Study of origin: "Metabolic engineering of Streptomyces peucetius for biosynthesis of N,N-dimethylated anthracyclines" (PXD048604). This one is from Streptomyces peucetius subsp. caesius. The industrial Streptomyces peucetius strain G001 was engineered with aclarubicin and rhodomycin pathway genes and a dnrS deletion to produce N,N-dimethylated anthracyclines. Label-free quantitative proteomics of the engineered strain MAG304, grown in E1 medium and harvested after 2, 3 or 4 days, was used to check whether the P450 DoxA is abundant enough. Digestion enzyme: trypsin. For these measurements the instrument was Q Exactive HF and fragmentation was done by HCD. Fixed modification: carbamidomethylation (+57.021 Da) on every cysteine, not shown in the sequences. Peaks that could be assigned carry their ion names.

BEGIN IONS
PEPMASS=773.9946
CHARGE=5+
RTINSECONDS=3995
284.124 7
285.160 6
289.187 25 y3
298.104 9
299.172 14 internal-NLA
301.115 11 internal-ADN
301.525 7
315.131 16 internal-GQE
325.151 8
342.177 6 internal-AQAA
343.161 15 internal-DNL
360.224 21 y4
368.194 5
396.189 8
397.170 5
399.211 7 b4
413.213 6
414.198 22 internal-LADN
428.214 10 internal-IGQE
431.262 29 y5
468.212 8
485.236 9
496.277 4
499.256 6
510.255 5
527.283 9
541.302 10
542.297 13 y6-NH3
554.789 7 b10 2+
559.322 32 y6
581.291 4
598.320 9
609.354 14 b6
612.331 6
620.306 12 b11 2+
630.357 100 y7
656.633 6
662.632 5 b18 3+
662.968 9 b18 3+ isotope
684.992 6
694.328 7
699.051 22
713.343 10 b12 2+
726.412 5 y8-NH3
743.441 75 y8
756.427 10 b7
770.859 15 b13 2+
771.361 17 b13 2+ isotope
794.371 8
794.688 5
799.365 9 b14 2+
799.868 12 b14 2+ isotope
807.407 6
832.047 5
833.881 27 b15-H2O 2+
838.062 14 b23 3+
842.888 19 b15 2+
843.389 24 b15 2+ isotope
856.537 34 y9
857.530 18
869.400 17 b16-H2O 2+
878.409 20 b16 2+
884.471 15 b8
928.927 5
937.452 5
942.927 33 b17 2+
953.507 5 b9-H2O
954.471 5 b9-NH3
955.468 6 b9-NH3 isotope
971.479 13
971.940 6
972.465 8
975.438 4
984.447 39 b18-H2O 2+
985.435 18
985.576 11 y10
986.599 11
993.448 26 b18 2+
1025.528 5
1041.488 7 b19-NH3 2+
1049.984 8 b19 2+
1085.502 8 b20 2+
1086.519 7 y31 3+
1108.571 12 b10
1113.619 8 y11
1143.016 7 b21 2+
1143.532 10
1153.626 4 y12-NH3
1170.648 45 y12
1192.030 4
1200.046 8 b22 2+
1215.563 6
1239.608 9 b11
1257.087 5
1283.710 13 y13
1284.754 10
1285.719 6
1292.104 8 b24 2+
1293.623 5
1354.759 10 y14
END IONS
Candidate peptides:
1. AGRNPLFQSHMWDGSAETLADNLAIGQELLAQAAAAK (99%)
Mods: none | Elemental formula: C168H265N49O54S | Theoretical neutral mass: 3864.9217 Da | Backbone bonds with an ion: 29 of 36 | Residues the ladder does not order: A1-N4, P5-L6, S9-H10, A35-K37